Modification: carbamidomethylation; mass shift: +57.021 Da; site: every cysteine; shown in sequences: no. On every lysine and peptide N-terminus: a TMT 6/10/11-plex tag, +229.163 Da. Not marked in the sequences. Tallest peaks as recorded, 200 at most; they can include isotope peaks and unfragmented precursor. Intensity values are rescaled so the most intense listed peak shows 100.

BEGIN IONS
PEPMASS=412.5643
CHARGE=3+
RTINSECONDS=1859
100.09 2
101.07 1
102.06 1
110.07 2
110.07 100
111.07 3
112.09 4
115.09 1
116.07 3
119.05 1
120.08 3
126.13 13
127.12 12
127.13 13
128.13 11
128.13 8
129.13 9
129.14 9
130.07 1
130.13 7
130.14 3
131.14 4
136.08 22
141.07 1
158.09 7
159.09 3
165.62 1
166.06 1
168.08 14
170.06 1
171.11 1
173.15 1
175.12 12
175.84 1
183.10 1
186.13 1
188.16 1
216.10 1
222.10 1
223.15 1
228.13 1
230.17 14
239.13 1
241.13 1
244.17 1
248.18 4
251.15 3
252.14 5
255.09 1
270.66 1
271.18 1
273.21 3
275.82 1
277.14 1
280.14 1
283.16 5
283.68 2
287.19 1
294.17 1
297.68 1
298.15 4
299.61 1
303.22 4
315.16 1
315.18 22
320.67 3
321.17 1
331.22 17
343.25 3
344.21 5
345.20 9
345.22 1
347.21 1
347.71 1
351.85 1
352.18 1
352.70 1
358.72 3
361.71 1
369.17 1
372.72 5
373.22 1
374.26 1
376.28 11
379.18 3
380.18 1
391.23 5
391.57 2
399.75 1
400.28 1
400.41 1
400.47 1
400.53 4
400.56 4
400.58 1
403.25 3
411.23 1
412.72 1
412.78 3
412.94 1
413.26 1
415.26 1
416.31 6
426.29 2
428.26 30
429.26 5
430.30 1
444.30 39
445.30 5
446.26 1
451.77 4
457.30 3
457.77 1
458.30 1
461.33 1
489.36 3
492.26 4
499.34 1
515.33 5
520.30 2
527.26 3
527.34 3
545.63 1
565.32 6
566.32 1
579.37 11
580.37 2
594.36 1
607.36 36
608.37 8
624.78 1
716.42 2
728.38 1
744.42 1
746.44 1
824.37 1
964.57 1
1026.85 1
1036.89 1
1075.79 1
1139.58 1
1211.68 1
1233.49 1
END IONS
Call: TLYHLGM[+15.9949]R, 99%
Chemical formula: C52[13C]4H91N14[15N]O14S
Intensity explained: 73%
Bonds covered: 7 of 7
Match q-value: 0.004
Protein: Dipeptidase 1 (Dpep1, P31430)
Location: 155-162
Taxon: Rattus norvegicus
Observed mass: 1234.671 Da
Assignments:
imm(H): 110.07
imm(H) 13C: 111.07
imm(R-NH3): 112.09
reporter ion: 126.13
reporter ion: 127.12
reporter ion: 127.13
reporter ion: 128.13
reporter ion: 128.13
reporter ion: 129.13
reporter ion: 129.14
reporter ion: 130.13
reporter ion: 130.14
reporter ion: 131.14
imm(Y): 136.08
y1-NH3: 158.09
internal LG: 171.11
y1: 175.12
internal HL-CO: 223.15
whole tag: 230.17
internal HL: 251.15
y5-CH4SO^2+: 283.16
a1: 303.22
y5^2+: 315.16
y3-CH4SO: 315.18
b1: 331.22
b4^2+: 372.72
b4^2+ 13C: 373.22
y3: 379.18
y3 13C: 380.18
precursor-CH4SO^3+: 391.23
precursor-CH4SO^3+ 13C: 391.57
a2: 416.31
b2-H2O: 426.29
y4-CH4SO: 428.26
y4-CH4SO 13C: 429.26
b2: 444.30
b2 13C: 445.30
b6^2+: 457.77
y4: 492.26
y5-CH4SO: 565.32
y5-CH4SO 13C: 566.32
a3: 579.37
a3 13C: 580.37
b3: 607.36
b3 13C: 608.37
a4: 716.42
y6-CH4SO: 728.38
b4: 744.42

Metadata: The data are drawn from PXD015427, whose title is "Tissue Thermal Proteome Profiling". The sample derives from Rattus norvegicus. The protease used was trypsin. Spectra were recorded on Q Exactive using HCD fragmentation.